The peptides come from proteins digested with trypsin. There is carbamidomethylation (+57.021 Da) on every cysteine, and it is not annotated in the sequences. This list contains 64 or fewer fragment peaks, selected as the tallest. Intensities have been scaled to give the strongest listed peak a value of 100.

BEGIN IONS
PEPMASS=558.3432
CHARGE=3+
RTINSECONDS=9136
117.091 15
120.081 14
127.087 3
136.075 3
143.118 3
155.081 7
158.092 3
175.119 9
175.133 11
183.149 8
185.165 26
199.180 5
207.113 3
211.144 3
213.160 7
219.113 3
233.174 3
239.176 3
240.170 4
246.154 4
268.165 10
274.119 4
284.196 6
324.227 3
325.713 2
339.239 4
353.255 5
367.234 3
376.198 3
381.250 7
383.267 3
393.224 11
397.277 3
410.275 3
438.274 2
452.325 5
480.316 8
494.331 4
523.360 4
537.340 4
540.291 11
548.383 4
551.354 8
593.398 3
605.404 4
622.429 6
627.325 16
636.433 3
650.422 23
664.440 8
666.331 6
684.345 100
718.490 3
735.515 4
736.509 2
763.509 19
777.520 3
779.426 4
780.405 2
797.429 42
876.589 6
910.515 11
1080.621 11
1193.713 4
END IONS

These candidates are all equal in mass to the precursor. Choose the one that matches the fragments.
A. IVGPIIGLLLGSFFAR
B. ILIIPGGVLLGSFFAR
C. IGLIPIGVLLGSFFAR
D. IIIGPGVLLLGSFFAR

Option A. Series b and y, matched ions: 17 for A, 11 for B, 14 for C and 14 for D.

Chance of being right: 99%
Labelled peaks: 175.12: y1 | 246.15: y2 | 393.22: y3 | 540.29: y4 | 627.33: y5 | 684.35: y6 | 797.43: y7 | 910.52: y8 | 1080.62: y10 | 1193.71: y11 | 213.16: b2 | 367.23: b4 | 480.32: b5 | 593.40: b6 | 650.42: b7 | 763.51: b8 | 876.59: b9 | 158.09: y1-NH3 | 376.20: y3-NH3 | 666.33: y6-H2O | 779.43: y7-H2O | 780.41: y7-NH3 | 185.17: a2 | 339.24: a4 | 452.33: a5 | 622.43: a7 | 735.52: a8 | 127.09: internal-GP-CO | 155.08: internal-GP | 183.15: internal-PI-CO | 211.14: internal-PI | 219.11: internal-FA | 268.17: internal-GPI | 284.20: internal-IIG | 324.23: internal-PII | 381.25: internal-GPII | 494.33: internal-PIIGL | 120.08: immonium F